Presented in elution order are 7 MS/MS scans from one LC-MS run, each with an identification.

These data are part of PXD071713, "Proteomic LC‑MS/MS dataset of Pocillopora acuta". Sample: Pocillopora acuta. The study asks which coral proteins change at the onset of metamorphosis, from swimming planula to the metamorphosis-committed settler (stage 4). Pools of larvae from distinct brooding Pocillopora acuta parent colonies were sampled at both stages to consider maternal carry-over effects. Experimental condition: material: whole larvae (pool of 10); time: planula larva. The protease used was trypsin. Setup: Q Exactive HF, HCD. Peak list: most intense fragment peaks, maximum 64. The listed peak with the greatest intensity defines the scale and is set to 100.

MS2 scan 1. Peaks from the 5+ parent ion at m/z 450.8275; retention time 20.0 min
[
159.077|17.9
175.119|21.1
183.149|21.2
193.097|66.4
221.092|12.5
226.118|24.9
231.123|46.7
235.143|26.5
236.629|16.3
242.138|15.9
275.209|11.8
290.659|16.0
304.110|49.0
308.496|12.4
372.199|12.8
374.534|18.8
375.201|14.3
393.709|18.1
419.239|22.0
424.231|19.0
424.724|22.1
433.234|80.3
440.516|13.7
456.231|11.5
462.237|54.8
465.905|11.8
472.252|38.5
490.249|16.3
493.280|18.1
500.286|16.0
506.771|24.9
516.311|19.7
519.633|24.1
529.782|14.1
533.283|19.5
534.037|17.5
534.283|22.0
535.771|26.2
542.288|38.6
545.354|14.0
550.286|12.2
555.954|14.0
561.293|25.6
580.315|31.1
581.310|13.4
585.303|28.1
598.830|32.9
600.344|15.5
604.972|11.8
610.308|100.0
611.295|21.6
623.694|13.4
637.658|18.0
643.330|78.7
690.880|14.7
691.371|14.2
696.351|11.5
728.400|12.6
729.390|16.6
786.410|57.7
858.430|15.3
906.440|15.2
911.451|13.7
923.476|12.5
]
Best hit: TGYVYRNPEVFHGEKPAER picked at isotope +1
Conf.: 0.95
Modifications: none | Theoretical neutral mass: 2248.1025 Da | Share of listed intensity explained: 40% | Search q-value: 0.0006
Assigned peaks:
[
159.077|17.9 [b(2)]
175.119|21.1 [y(1)]
183.149|21.2 [unassigned]
193.097|66.4 [unassigned]
221.092|12.5 [unassigned]
226.118|24.9 [unassigned]
231.123|46.7 [unassigned]
235.143|26.5 [unassigned]
236.629|16.3 [y(4)²⁺]
242.138|15.9 [unassigned]
275.209|11.8 [unassigned]
290.659|16.0 [unassigned]
304.110|49.0 [unassigned]
308.496|12.4 [y(8)³⁺]
372.199|12.8 [unassigned]
374.534|18.8 [unassigned]
375.201|14.3 [y(3)]
393.709|18.1 [y(7)²⁺]
419.239|22.0 [int. VYR]
424.231|19.0 [unassigned]
424.724|22.1 [unassigned]
433.234|80.3 [unassigned]
440.516|13.7 [unassigned]
456.231|11.5 [unassigned]
462.237|54.8 [y(8)²⁺]
465.905|11.8 [y(12)³⁺]
472.252|38.5 [y(4)]
490.249|16.3 [unassigned]
493.280|18.1 [unassigned]
500.286|16.0 [unassigned]
506.771|24.9 [unassigned]
516.311|19.7 [unassigned]
519.633|24.1 [unassigned]
529.782|14.1 [unassigned]
533.283|19.5 [int. VYRN]
534.037|17.5 [unassigned]
534.283|22.0 [int. VYRN 13C]
535.771|26.2 [y(9)²⁺]
542.288|38.6 [unassigned]
545.354|14.0 [unassigned]
550.286|12.2 [unassigned]
555.954|14.0 [y(14)³⁺]
561.293|25.6 [unassigned]
580.315|31.1 [unassigned]
581.310|13.4 [unassigned]
585.303|28.1 [y(10)²⁺]
598.830|32.9 [unassigned]
600.344|15.5 [y(5)]
604.972|11.8 [unassigned]
610.308|100.0 [y(15)³⁺]
611.295|21.6 [unassigned]
623.694|13.4 [unassigned]
637.658|18.0 [unassigned]
643.330|78.7 [y(16)³⁺]
690.880|14.7 [unassigned]
691.371|14.2 [unassigned]
696.351|11.5 [unassigned]
728.400|12.6 [unassigned]
729.390|16.6 [y(6)]
786.410|57.7 [y(7)]
858.430|15.3 [unassigned]
906.440|15.2 [y(8)-NH3]
911.451|13.7 [unassigned]
923.476|12.5 [y(8)]
]

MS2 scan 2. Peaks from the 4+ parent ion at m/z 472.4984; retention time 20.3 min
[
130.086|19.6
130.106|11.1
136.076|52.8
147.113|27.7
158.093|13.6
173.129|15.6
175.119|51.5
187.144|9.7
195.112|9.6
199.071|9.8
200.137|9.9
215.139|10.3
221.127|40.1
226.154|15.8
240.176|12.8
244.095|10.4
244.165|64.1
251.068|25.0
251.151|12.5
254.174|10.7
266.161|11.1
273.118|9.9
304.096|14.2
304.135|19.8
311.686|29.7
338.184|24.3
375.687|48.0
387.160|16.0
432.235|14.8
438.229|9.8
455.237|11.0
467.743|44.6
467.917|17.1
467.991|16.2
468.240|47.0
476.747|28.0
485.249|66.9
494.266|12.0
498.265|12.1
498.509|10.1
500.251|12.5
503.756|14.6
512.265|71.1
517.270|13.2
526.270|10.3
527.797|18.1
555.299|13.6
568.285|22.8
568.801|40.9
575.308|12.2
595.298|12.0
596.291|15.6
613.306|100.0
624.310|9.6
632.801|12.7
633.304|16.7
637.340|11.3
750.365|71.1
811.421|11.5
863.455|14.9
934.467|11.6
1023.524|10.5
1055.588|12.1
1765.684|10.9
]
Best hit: HKKLDESNALHQFYR picked at isotope +1
Conf.: 0.99
Modifications: none | Theoretical neutral mass: 1884.9595 Da | Share of listed intensity explained: 64% | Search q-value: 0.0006
Assigned peaks:
[
130.086|19.6 [unassigned]
130.106|11.1 [unassigned]
136.076|52.8 [Y immonium]
147.113|27.7 [unassigned]
158.093|13.6 [y(1)-NH3]
173.129|15.6 [unassigned]
175.119|51.5 [y(1)]
187.144|9.7 [unassigned]
195.112|9.6 [unassigned]
199.071|9.8 [unassigned]
200.137|9.9 [unassigned]
215.139|10.3 [unassigned]
221.127|40.1 [unassigned]
226.154|15.8 [unassigned]
240.176|12.8 [unassigned]
244.095|10.4 [unassigned]
244.165|64.1 [unassigned]
251.068|25.0 [unassigned]
251.151|12.5 [int. LH]
254.174|10.7 [b(4)²⁺]
266.161|11.1 [b(2)]
273.118|9.9 [int. SNA]
304.096|14.2 [unassigned]
304.135|19.8 [unassigned]
311.686|29.7 [b(5)²⁺]
338.184|24.3 [y(2)]
375.687|48.0 [y(5)²⁺]
387.160|16.0 [unassigned]
432.235|14.8 [y(6)²⁺]
438.229|9.8 [unassigned]
455.237|11.0 [unassigned]
467.743|44.6 [y(7)²⁺]
467.917|17.1 [b(12)³⁺]
467.991|16.2 [precursor-NH3⁴⁺]
468.240|47.0 [b(8)-NH3²⁺]
476.747|28.0 [b(8)²⁺]
485.249|66.9 [y(3)]
494.266|12.0 [unassigned]
498.265|12.1 [unassigned]
498.509|10.1 [unassigned]
500.251|12.5 [unassigned]
503.756|14.6 [b(9)-NH3²⁺]
512.265|71.1 [b(9)²⁺]
517.270|13.2 [unassigned]
526.270|10.3 [unassigned]
527.797|18.1 [unassigned]
555.299|13.6 [unassigned]
568.285|22.8 [y(9)²⁺]
568.801|40.9 [b(10)²⁺]
575.308|12.2 [unassigned]
595.298|12.0 [y(4)-H2O]
596.291|15.6 [y(4)-NH3]
613.306|100.0 [y(4)]
624.310|9.6 [unassigned]
632.801|12.7 [y(10)²⁺]
633.304|16.7 [y(10)²⁺ 13C]
637.340|11.3 [b(11)²⁺]
750.365|71.1 [y(5)]
811.421|11.5 [unassigned]
863.455|14.9 [y(6)]
934.467|11.6 [b(8)-H2O]
1023.524|10.5 [b(9)]
1055.588|12.1 [unassigned]
1765.684|10.9 [unassigned]
]

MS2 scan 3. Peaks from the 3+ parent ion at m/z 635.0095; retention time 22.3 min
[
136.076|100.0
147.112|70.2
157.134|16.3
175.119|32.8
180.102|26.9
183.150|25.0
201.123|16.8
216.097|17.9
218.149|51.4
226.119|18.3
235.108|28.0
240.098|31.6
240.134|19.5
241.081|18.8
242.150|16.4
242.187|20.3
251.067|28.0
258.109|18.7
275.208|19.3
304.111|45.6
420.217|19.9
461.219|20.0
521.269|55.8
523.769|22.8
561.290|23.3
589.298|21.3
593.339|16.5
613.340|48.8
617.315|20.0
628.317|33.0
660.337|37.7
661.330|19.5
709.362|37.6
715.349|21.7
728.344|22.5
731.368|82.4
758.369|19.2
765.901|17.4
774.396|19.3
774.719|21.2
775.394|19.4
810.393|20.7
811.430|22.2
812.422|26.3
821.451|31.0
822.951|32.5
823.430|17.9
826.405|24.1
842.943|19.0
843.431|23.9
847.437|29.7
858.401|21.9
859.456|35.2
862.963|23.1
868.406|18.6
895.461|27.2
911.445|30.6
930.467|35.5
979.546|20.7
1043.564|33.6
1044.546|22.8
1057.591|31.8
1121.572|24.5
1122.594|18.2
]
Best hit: IM(+15.99)AERLEALKAAQQDAK picked at isotope +1
Conf.: 0.99
Modifications: oxidation on M2 | Theoretical neutral mass: 1901.0040 Da | Share of listed intensity explained: 28% | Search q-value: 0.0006 | Protein match: Rootletin-like coiled-coil domain-containing protein (pdam_00009995, A0A3M6V0K0)
Assigned peaks:
[
136.076|100.0 [unassigned]
147.112|70.2 [y(1)]
157.134|16.3 [unassigned]
175.119|32.8 [unassigned]
180.102|26.9 [unassigned]
183.150|25.0 [unassigned]
201.123|16.8 [y(2)-NH3]
216.097|17.9 [unassigned]
218.149|51.4 [y(2)]
226.119|18.3 [unassigned]
235.108|28.0 [unassigned]
240.098|31.6 [unassigned]
240.134|19.5 [unassigned]
241.081|18.8 [unassigned]
242.150|16.4 [unassigned]
242.187|20.3 [unassigned]
251.067|28.0 [unassigned]
258.109|18.7 [unassigned]
275.208|19.3 [unassigned]
304.111|45.6 [unassigned]
420.217|19.9 [unassigned]
461.219|20.0 [unassigned]
521.269|55.8 [unassigned]
523.769|22.8 [unassigned]
561.290|23.3 [unassigned]
589.298|21.3 [y(5)]
593.339|16.5 [unassigned]
613.340|48.8 [b(11)-NH3²⁺]
617.315|20.0 [b(5)]
628.317|33.0 [unassigned]
660.337|37.7 [y(6)]
661.330|19.5 [unassigned]
709.362|37.6 [unassigned]
715.349|21.7 [unassigned]
728.344|22.5 [unassigned]
731.368|82.4 [y(7)]
758.369|19.2 [unassigned]
765.901|17.4 [unassigned]
774.396|19.3 [unassigned]
774.719|21.2 [unassigned]
775.394|19.4 [unassigned]
810.393|20.7 [unassigned]
811.430|22.2 [unassigned]
812.422|26.3 [unassigned]
821.451|31.0 [y(15)²⁺]
822.951|32.5 [unassigned]
823.430|17.9 [unassigned]
826.405|24.1 [unassigned]
842.943|19.0 [b(15)²⁺]
843.431|23.9 [unassigned]
847.437|29.7 [unassigned]
858.401|21.9 [unassigned]
859.456|35.2 [y(8)]
862.963|23.1 [unassigned]
868.406|18.6 [unassigned]
895.461|27.2 [unassigned]
911.445|30.6 [unassigned]
930.467|35.5 [b(8)]
979.546|20.7 [unassigned]
1043.564|33.6 [b(9)]
1044.546|22.8 [unassigned]
1057.591|31.8 [unassigned]
1121.572|24.5 [unassigned]
1122.594|18.2 [unassigned]
]

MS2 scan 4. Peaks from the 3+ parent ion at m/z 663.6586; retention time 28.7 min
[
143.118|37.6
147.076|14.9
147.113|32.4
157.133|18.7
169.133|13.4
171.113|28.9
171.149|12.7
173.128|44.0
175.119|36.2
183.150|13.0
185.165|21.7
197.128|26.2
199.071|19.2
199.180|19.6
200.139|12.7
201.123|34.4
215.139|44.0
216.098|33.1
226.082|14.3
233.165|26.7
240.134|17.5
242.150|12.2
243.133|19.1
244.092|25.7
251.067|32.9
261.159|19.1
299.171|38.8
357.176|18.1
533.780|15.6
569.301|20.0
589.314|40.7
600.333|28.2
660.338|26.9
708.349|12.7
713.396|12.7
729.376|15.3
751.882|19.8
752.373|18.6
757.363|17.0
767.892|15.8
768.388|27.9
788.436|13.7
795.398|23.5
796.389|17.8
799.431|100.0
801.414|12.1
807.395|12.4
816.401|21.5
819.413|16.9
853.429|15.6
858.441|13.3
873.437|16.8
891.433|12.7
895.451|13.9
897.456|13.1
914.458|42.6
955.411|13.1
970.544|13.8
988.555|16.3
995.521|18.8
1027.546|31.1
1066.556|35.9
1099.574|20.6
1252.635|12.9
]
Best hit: NELESYTYSLKNQVGDK picked at isotope +1
Conf.: 0.99
Modifications: none | Theoretical neutral mass: 1986.9535 Da | Share of listed intensity explained: 19% | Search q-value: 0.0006
Assigned peaks:
[
143.118|37.6 [unassigned]
147.076|14.9 [unassigned]
147.113|32.4 [y(1)]
157.133|18.7 [unassigned]
169.133|13.4 [unassigned]
171.113|28.9 [unassigned]
171.149|12.7 [unassigned]
173.128|44.0 [unassigned]
175.119|36.2 [unassigned]
183.150|13.0 [unassigned]
185.165|21.7 [unassigned]
197.128|26.2 [unassigned]
199.071|19.2 [unassigned]
199.180|19.6 [unassigned]
200.139|12.7 [unassigned]
201.123|34.4 [unassigned]
215.139|44.0 [unassigned]
216.098|33.1 [a(2)]
226.082|14.3 [b(2)-H2O]
233.165|26.7 [unassigned]
240.134|17.5 [unassigned]
242.150|12.2 [unassigned]
243.133|19.1 [unassigned]
244.092|25.7 [b(2)]
251.067|32.9 [unassigned]
261.159|19.1 [unassigned]
299.171|38.8 [unassigned]
357.176|18.1 [b(3)]
533.780|15.6 [unassigned]
569.301|20.0 [unassigned]
589.314|40.7 [unassigned]
600.333|28.2 [unassigned]
660.338|26.9 [y(6)]
708.349|12.7 [y(12)²⁺]
713.396|12.7 [unassigned]
729.376|15.3 [unassigned]
751.882|19.8 [y(13)²⁺]
752.373|18.6 [unassigned]
757.363|17.0 [unassigned]
767.892|15.8 [unassigned]
768.388|27.9 [unassigned]
788.436|13.7 [y(7)]
795.398|23.5 [unassigned]
796.389|17.8 [unassigned]
799.431|100.0 [unassigned]
801.414|12.1 [unassigned]
807.395|12.4 [y(14)-H2O²⁺]
816.401|21.5 [y(14)²⁺]
819.413|16.9 [unassigned]
853.429|15.6 [unassigned]
858.441|13.3 [unassigned]
873.437|16.8 [unassigned]
891.433|12.7 [unassigned]
895.451|13.9 [unassigned]
897.456|13.1 [unassigned]
914.458|42.6 [unassigned]
955.411|13.1 [unassigned]
970.544|13.8 [y(9)-H2O]
988.555|16.3 [y(9)]
995.521|18.8 [unassigned]
1027.546|31.1 [unassigned]
1066.556|35.9 [unassigned]
1099.574|20.6 [unassigned]
1252.635|12.9 [y(11)]
]

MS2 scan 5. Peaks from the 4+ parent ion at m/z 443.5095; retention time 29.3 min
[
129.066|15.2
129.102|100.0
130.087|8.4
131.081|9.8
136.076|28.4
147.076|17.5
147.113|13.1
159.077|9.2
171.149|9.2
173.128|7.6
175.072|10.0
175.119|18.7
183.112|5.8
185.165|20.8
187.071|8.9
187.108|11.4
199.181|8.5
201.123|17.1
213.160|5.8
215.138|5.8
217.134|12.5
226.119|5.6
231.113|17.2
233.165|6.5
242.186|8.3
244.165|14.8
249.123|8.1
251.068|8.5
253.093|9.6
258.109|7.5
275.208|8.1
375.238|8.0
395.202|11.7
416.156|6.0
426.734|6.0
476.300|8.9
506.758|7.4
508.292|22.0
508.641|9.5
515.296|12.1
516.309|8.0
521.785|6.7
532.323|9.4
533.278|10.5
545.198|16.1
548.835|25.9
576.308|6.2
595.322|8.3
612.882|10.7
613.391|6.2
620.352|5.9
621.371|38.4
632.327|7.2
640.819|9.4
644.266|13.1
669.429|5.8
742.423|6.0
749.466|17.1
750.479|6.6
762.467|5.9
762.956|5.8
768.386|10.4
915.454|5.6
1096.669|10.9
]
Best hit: SSAGELKPLHKLLYGR picked at isotope +2
Conf.: 0.99
Modifications: none | Theoretical neutral mass: 1767.9996 Da | Share of listed intensity explained: 34% | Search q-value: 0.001
Assigned peaks:
[
129.066|15.2 [unassigned]
129.102|100.0 [unassigned]
130.087|8.4 [unassigned]
131.081|9.8 [unassigned]
136.076|28.4 [Y immonium]
147.076|17.5 [a(2)]
147.113|13.1 [unassigned]
159.077|9.2 [unassigned]
171.149|9.2 [unassigned]
173.128|7.6 [unassigned]
175.072|10.0 [b(2)]
175.119|18.7 [y(1)]
183.112|5.8 [unassigned]
185.165|20.8 [unassigned]
187.071|8.9 [unassigned]
187.108|11.4 [unassigned]
199.181|8.5 [unassigned]
201.123|17.1 [unassigned]
213.160|5.8 [unassigned]
215.138|5.8 [unassigned]
217.134|12.5 [unassigned]
226.119|5.6 [unassigned]
231.113|17.2 [unassigned]
233.165|6.5 [unassigned]
242.186|8.3 [unassigned]
244.165|14.8 [unassigned]
249.123|8.1 [unassigned]
251.068|8.5 [unassigned]
253.093|9.6 [unassigned]
258.109|7.5 [int. AGE]
275.208|8.1 [unassigned]
375.238|8.0 [y(6)²⁺]
395.202|11.7 [y(3)]
416.156|6.0 [unassigned]
426.734|6.0 [unassigned]
476.300|8.9 [int. KPLH]
506.758|7.4 [unassigned]
508.292|22.0 [y(4)]
508.641|9.5 [y(13)³⁺]
515.296|12.1 [unassigned]
516.309|8.0 [unassigned]
521.785|6.7 [unassigned]
532.323|9.4 [y(14)³⁺]
533.278|10.5 [unassigned]
545.198|16.1 [unassigned]
548.835|25.9 [y(9)²⁺]
576.308|6.2 [unassigned]
595.322|8.3 [unassigned]
612.882|10.7 [y(10)²⁺]
613.391|6.2 [unassigned]
620.352|5.9 [unassigned]
621.371|38.4 [y(5)]
632.327|7.2 [unassigned]
640.819|9.4 [unassigned]
644.266|13.1 [unassigned]
669.429|5.8 [y(11)²⁺]
742.423|6.0 [unassigned]
749.466|17.1 [y(6)]
750.479|6.6 [unassigned]
762.467|5.9 [y(13)²⁺]
762.956|5.8 [unassigned]
768.386|10.4 [unassigned]
915.454|5.6 [unassigned]
1096.669|10.9 [y(9)]
]

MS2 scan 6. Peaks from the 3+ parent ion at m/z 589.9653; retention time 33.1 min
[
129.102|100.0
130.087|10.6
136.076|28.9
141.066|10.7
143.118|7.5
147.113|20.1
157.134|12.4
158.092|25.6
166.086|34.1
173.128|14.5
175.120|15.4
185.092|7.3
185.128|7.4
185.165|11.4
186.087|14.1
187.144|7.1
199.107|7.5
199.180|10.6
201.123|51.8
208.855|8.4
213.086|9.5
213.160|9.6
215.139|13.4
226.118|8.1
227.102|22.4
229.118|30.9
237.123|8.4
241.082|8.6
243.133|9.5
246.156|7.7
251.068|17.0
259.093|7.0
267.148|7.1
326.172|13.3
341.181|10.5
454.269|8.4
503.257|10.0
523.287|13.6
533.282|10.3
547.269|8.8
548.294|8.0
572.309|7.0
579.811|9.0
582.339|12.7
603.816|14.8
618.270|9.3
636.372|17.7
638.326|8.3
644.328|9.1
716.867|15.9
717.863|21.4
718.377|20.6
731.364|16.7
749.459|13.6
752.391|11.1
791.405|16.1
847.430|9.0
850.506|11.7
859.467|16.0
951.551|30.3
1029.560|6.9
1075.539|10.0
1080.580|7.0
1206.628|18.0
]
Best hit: NAFFEEGIKLDQEAR picked at isotope +1
Conf.: 0.99
Modifications: none | Theoretical neutral mass: 1765.8635 Da | Share of listed intensity explained: 17% | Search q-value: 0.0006 | Protein match: Cilia- and flagella-associated protein 45 (pdam_00001857, A0A3M6TNZ8)
Assigned peaks:
[
129.102|100.0 [unassigned]
130.087|10.6 [unassigned]
136.076|28.9 [unassigned]
141.066|10.7 [unassigned]
143.118|7.5 [unassigned]
147.113|20.1 [unassigned]
157.134|12.4 [unassigned]
158.092|25.6 [a(2)]
166.086|34.1 [unassigned]
173.128|14.5 [unassigned]
175.120|15.4 [y(1)]
185.092|7.3 [unassigned]
185.128|7.4 [unassigned]
185.165|11.4 [unassigned]
186.087|14.1 [b(2)]
187.144|7.1 [unassigned]
199.107|7.5 [unassigned]
199.180|10.6 [unassigned]
201.123|51.8 [unassigned]
208.855|8.4 [unassigned]
213.086|9.5 [unassigned]
213.160|9.6 [unassigned]
215.139|13.4 [unassigned]
226.118|8.1 [unassigned]
227.102|22.4 [unassigned]
229.118|30.9 [unassigned]
237.123|8.4 [unassigned]
241.082|8.6 [unassigned]
243.133|9.5 [unassigned]
246.156|7.7 [y(2)]
251.068|17.0 [unassigned]
259.093|7.0 [unassigned]
267.148|7.1 [unassigned]
326.172|13.3 [unassigned]
341.181|10.5 [unassigned]
454.269|8.4 [unassigned]
503.257|10.0 [y(4)]
523.287|13.6 [unassigned]
533.282|10.3 [unassigned]
547.269|8.8 [unassigned]
548.294|8.0 [unassigned]
572.309|7.0 [unassigned]
579.811|9.0 [y(10)²⁺]
582.339|12.7 [unassigned]
603.816|14.8 [unassigned]
618.270|9.3 [unassigned]
636.372|17.7 [unassigned]
638.326|8.3 [unassigned]
644.328|9.1 [y(11)²⁺]
716.867|15.9 [unassigned]
717.863|21.4 [y(12)²⁺]
718.377|20.6 [unassigned]
731.364|16.7 [y(6)]
749.459|13.6 [unassigned]
752.391|11.1 [unassigned]
791.405|16.1 [y(13)²⁺]
847.430|9.0 [unassigned]
850.506|11.7 [unassigned]
859.467|16.0 [y(7)]
951.551|30.3 [unassigned]
1029.560|6.9 [y(9)]
1075.539|10.0 [unassigned]
1080.580|7.0 [unassigned]
1206.628|18.0 [unassigned]
]

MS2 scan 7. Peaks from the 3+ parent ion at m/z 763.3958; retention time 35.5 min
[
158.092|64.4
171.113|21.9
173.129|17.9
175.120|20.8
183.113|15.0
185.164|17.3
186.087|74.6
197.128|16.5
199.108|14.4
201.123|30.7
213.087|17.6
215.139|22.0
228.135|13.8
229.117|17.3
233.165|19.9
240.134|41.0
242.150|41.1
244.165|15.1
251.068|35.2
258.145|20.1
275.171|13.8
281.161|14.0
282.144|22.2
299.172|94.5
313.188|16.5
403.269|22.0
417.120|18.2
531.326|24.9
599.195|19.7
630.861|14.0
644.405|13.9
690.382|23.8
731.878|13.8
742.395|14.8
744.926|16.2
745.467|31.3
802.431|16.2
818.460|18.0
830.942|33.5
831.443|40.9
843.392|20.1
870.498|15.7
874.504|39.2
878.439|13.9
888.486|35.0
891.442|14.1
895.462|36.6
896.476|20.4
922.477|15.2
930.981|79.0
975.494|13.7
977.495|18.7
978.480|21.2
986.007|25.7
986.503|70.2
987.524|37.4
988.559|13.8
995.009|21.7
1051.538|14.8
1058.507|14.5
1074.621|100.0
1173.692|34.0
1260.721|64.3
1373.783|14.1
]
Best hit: NALQAEGDDLSVSLETLQKQK picked at isotope +1
Conf.: 0.99
Modifications: none | Theoretical neutral mass: 2286.1703 Da | Share of listed intensity explained: 68% | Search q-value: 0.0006 | Protein match: Myosin motor domain-containing protein (pdam_00004233, A0A3M6UH47)
Assigned peaks:
[
158.092|64.4 [a(2)]
171.113|21.9 [unassigned]
173.129|17.9 [int. LS-CO]
175.120|20.8 [unassigned]
183.113|15.0 [int. LS-H2O]
185.164|17.3 [unassigned]
186.087|74.6 [b(2)]
197.128|16.5 [int. TL-H2O]
199.108|14.4 [unassigned]
201.123|30.7 [int. LS]
213.087|17.6 [unassigned]
215.139|22.0 [int. TL]
228.135|13.8 [unassigned]
229.117|17.3 [int. DL]
233.165|19.9 [unassigned]
240.134|41.0 [unassigned]
242.150|41.1 [int. LQ]
244.165|15.1 [unassigned]
251.068|35.2 [unassigned]
258.145|20.1 [y(2)-NH3]
275.171|13.8 [y(2)]
281.161|14.0 [b(3)-H2O]
282.144|22.2 [b(3)-NH3]
299.172|94.5 [b(3)]
313.188|16.5 [int. ALQ]
403.269|22.0 [y(3)]
417.120|18.2 [unassigned]
531.326|24.9 [y(4)]
599.195|19.7 [unassigned]
630.861|14.0 [y(11)²⁺]
644.405|13.9 [y(5)]
690.382|23.8 [unassigned]
731.878|13.8 [unassigned]
742.395|14.8 [unassigned]
744.926|16.2 [y(13)²⁺]
745.467|31.3 [y(6)]
802.431|16.2 [y(14)²⁺]
818.460|18.0 [unassigned]
830.942|33.5 [y(15)²⁺]
831.443|40.9 [y(15)²⁺ 13C]
843.392|20.1 [unassigned]
870.498|15.7 [unassigned]
874.504|39.2 [y(7)]
878.439|13.9 [unassigned]
888.486|35.0 [unassigned]
891.442|14.1 [unassigned]
895.462|36.6 [y(16)²⁺]
896.476|20.4 [unassigned]
922.477|15.2 [y(17)-NH3²⁺]
930.981|79.0 [y(17)²⁺]
975.494|13.7 [unassigned]
977.495|18.7 [unassigned]
978.480|21.2 [unassigned]
986.007|25.7 [y(18)-H2O²⁺]
986.503|70.2 [y(18)-NH3²⁺]
987.524|37.4 [unassigned]
988.559|13.8 [unassigned]
995.009|21.7 [y(18)²⁺]
1051.538|14.8 [y(19)²⁺]
1058.507|14.5 [unassigned]
1074.621|100.0 [y(9)]
1173.692|34.0 [y(10)]
1260.721|64.3 [y(11)]
1373.783|14.1 [y(12)]
]